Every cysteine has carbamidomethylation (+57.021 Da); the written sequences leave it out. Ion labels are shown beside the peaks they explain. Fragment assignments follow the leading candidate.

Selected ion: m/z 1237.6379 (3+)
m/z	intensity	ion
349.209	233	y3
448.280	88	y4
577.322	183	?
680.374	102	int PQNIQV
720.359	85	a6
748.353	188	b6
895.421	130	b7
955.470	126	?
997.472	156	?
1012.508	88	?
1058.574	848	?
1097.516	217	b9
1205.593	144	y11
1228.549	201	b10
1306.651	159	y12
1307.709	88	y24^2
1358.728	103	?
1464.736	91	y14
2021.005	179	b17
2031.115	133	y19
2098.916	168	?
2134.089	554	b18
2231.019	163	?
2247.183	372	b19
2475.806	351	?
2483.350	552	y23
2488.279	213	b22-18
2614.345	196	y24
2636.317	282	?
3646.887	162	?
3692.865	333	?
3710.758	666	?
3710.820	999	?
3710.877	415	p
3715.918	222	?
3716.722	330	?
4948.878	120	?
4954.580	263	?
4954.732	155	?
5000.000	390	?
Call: EQIYDVFTTMPQNIQVILLSATMPSDVLDVTTK
Confidence: highly likely, 90%
PTMs: none
Elemental formula: C165H268N38O54S2
Mass error: +2.3 ppm
Cleavages seen: 12 of 32
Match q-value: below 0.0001
Protein: RNA helicase (BJG266_LOCUS2157, A0A813P025)

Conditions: In terms of species, the sample is from Adineta vaga. Protease for the digest: trypsin. Spectra from timsTOF Pro.